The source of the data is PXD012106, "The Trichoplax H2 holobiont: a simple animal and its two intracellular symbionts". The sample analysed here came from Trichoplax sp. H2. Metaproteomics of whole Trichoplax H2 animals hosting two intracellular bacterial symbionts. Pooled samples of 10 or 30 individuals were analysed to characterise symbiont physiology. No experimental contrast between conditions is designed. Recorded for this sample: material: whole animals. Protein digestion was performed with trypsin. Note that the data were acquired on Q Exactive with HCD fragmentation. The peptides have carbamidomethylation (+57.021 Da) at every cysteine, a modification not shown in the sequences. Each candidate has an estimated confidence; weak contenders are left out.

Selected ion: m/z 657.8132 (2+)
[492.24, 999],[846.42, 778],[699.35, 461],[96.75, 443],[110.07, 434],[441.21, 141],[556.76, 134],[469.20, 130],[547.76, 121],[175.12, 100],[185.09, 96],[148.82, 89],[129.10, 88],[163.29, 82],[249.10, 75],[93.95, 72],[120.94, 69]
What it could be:
- TTEHFSHNSVR (confidence 99%)
PTMs: none | Calculated mass: 1313.6113 Da | Error: +0.4 ppm | Intensity explained: 79% | Protein: Serine/threonine-protein phosphatase (TRIADDRAFT_24726, B3RW45) | Residues: 223-233 | Order not fixed by the main ion series: S6-V10
Explained peaks: H immonium = 110.07; y1 = 175.12; b2-H2O = 185.09; a4 = 441.21; b4 = 469.20; y8++ = 492.24; y9-H2O++ = 547.76; y9++ = 556.76; y6 = 699.35; y7 = 846.42